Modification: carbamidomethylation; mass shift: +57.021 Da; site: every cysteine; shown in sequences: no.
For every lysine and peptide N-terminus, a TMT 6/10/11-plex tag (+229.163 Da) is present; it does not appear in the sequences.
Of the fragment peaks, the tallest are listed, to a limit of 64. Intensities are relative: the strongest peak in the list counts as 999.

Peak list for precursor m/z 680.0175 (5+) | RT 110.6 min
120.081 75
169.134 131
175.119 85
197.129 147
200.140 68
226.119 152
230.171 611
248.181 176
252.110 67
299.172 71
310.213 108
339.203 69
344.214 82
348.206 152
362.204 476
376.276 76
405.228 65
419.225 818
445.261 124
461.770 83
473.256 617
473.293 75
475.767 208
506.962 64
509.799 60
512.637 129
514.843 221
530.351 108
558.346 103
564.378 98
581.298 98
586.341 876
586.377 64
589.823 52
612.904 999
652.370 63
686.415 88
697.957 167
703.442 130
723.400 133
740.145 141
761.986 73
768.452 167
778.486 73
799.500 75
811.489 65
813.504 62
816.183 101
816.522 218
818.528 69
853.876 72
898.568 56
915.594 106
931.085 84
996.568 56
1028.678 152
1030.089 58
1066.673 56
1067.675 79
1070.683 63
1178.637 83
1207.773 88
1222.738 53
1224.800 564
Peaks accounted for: 175.119 -> y(1), 703.442 -> y(4), 816.522 -> y(5), 915.594 -> y(6), 1028.678 -> y(7), 514.843 -> y(7)^2, 564.378 -> y(8)^2, 1224.800 -> y(9), 612.904 -> y(9)^2, 697.957 -> y(11)^2, 761.986 -> y(12)^2, 818.528 -> y(13)^2, 931.085 -> y(15)^2, 740.145 -> y(16)^3, 778.486 -> y(17)^3, 816.183 -> y(18)^3, 853.876 -> y(19)^3, 344.214 -> b(1), 473.256 -> b(2), 586.341 -> b(3), 723.400 -> b(4), 362.204 -> b(4)^2, 419.225 -> b(5)^2, 475.767 -> b(6)^2, 1178.637 -> b(8), 589.823 -> b(8)^2, 768.452 -> b(9)^2, 512.637 -> b(9)^3, 1030.089 -> b(14)^2, 686.415 -> y(4)-NH3, 799.500 -> y(5)-NH3, 898.568 -> y(6)-NH3, 1207.773 -> y(9)-NH3, 445.261 -> a(2), 558.346 -> a(3), 169.134 -> internal PV-CO, 197.129 -> internal PV, 226.119 -> internal PQ, 252.110 -> internal HN, 299.172 -> internal LQG, 310.213 -> internal IPV, 339.203 -> internal PQL, 473.293 -> internal DK, 586.377 -> internal LDK, 230.171 -> cleaved tag
Proposed peptides:
  NELHNLLDKPQLQGIPVLVLGNKR (99%)
Mass error: +3.7 ppm
Matched intensity: 86%

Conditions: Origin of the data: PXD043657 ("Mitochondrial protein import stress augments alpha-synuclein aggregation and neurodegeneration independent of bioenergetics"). Taxon: Mus musculus. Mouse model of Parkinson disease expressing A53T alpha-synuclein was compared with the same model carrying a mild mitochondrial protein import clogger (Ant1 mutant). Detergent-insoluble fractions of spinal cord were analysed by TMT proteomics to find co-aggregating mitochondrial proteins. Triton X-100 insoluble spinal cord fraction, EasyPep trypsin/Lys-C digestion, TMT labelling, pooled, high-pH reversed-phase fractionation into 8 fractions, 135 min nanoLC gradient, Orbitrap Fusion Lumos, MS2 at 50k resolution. The digestion used trypsin. What were the spectra measured on? Orbitrap Fusion Lumos.